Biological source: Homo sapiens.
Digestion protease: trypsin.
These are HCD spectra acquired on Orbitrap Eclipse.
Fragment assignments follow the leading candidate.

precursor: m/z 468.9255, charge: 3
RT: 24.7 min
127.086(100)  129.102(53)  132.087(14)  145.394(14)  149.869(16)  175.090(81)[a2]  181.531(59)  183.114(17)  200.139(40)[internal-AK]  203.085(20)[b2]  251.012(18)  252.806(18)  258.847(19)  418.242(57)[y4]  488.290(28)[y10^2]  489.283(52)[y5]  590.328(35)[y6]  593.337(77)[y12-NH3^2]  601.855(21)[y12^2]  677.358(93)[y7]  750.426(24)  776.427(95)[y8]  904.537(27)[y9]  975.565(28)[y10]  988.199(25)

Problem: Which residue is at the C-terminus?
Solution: R, that is, arginine.

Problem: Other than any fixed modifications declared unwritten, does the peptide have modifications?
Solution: Nope.

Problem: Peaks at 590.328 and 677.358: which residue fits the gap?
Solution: Gap 87.030: serine (S), residue mass 87.032.

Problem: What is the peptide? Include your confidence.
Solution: AMQVAKVSTASVGR
Confidence in the match: 99%

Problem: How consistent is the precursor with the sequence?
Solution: That is an error of -0.6 ppm, since the calculated m/z is 468.9258.